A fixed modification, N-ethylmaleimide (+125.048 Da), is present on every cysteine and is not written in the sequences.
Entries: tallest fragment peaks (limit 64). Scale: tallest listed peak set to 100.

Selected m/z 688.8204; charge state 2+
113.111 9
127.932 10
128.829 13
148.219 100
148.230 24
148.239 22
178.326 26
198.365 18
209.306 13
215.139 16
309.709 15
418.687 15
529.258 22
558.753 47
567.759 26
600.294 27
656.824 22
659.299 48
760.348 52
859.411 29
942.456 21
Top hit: IEQM[Oxidation]VTGGPDDAK
Confidence: 0.90
Modified residues: oxidation on M4
Chemical formula: C56H93N15O23S
Calculated monoisotopic mass: 1375.6289 Da
Bond coverage: 4 of 12
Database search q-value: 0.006
Neutral mass: 1375.626 Da
Stretches of unproven order: I1-E2, Q3-M4, G7-K13
Fragment assignments: 659.299: y7, 760.348: y8, 859.411: y9, 567.759: y11^2, 942.456: y10-64, 558.753: y11-18^2, 215.139: a2, 656.824: prec-64^2

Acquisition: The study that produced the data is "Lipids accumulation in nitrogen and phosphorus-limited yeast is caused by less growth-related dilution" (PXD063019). Species in the dataset: Yarrowia lipolytica and Rhodotorula toruloides. Experimental condition: strain: IFO0880; material: cells; method: label-free data-dependent acquisition, Orbitrap Fusion Lumos. Cleaved with trypsin. Note that fragmentation was by HCD.